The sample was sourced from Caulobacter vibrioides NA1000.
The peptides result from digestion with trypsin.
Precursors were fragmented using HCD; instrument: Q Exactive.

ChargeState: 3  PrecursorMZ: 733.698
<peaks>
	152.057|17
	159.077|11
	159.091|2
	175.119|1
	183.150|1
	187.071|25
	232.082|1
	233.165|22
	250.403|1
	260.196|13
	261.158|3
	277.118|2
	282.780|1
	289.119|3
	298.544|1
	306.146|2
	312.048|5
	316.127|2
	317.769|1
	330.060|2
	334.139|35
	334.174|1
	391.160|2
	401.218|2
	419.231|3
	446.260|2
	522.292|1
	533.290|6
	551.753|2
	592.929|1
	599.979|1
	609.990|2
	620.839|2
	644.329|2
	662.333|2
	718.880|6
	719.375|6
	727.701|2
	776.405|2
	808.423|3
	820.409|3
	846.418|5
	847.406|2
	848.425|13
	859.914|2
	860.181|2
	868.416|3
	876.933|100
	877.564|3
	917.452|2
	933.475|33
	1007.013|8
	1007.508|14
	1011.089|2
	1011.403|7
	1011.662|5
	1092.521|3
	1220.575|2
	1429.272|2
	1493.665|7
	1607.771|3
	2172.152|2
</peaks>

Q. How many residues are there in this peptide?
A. The peptide has 20 residues.

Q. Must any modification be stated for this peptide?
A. Nope.

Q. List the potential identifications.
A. GEFIGGSDIVREMFQSGELK - confident, 99%

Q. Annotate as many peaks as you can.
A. y16++ 876.933; b3+ 334.139; y17++ 933.475; b2+ 187.071; internal FI-CO 233.165; y18++ 13C 1007.508; y15++ 848.425; y2+ 260.196; a2+ 159.077; y18++ 1007.013; y5+ 533.290; y12++ 13C 719.375; y12++ 718.880; b16-H2O++ 868.416; y7+ 808.423; internal FI 261.158; y4+ 446.260; y11++ 662.333; p-H2O+++ 727.701; internal EF 277.118; y6-NH3+ 644.329; b3-H2O+ 316.127; a3+ 306.146

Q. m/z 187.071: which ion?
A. The signal at m/z 187.071 is annotated b2+: the first 2 residues (GE), charge 1+.

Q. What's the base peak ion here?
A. The annotation at m/z 876.933 is y16++, which stands for the last 16 residues (GGSDIVREMFQSGELK), charge 2+.